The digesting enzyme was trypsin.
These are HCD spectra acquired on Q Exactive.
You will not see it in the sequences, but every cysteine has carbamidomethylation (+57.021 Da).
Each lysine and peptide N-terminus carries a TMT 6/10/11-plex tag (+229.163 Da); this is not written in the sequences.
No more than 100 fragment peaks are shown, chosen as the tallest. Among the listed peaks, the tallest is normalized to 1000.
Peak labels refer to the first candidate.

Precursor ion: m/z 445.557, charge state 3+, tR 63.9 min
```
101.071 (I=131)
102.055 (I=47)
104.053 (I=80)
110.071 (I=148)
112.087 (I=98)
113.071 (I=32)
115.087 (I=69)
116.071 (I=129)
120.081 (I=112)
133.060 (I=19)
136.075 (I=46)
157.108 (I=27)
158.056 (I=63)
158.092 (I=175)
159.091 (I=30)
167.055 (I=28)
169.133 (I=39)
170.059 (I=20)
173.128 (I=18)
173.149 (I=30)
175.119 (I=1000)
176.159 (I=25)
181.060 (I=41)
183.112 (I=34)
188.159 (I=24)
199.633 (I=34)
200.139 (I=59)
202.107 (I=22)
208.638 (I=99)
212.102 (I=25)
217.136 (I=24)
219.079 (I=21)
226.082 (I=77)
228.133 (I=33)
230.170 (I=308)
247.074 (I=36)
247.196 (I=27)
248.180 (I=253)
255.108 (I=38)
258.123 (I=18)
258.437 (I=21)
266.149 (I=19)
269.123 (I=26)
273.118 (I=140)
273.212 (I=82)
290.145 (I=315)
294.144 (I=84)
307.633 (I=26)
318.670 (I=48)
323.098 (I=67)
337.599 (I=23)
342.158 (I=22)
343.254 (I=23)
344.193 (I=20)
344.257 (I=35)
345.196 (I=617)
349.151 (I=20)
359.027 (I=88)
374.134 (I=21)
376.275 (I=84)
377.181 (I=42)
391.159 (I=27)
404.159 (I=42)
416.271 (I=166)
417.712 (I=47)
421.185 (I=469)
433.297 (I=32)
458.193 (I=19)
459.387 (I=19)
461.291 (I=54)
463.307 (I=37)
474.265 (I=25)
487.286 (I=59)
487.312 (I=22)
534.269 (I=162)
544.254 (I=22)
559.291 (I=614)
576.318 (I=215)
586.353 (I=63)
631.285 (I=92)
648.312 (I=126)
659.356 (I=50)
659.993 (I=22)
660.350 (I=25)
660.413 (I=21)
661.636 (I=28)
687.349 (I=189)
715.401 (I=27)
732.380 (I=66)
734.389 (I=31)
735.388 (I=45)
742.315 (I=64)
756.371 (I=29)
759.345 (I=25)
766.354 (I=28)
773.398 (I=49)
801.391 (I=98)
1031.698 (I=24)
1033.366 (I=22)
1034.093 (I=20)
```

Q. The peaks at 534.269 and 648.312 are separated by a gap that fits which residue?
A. The residue matching the gap of 114.043 is asparagine (N), residue mass 114.043.

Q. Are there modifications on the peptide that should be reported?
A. Negative.

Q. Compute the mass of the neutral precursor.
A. Result 1333.649 Da; calc: (m/z − 1.00728) × 3.

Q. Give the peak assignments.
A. imm Q at 101.071, imm M at 104.053, imm R-17 at 112.087, y1-18 at 157.108, y1-17 at 158.092, y1 at 175.119, NL-28 internal at 200.139, MD-28 internal at 219.079, NL internal at 228.133, tag ion at 230.170, MD internal at 247.074, y2-17 at 273.118, y2 at 290.145, b1 at 345.196, y3-17 at 404.159, a2 at 416.271, y3 at 421.185, y4 at 534.269, b3 at 559.291, y5-17 at 631.285, y5 at 648.312, a4 at 659.356, b4 at 687.349, y6-17 at 759.345, a5 at 773.398, b5 at 801.391

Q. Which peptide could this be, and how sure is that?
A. DVDQNLMDR (confident, 99%)

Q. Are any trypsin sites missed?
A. None were missed.

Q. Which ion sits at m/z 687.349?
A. The peak at m/z 687.349 comes from b4, that is, the first 4 residues (DVDQ), charge 1+.

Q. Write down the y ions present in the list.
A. y1, y2, y3, y4 and y5.

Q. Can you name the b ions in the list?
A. b1, b3, b4 and b5.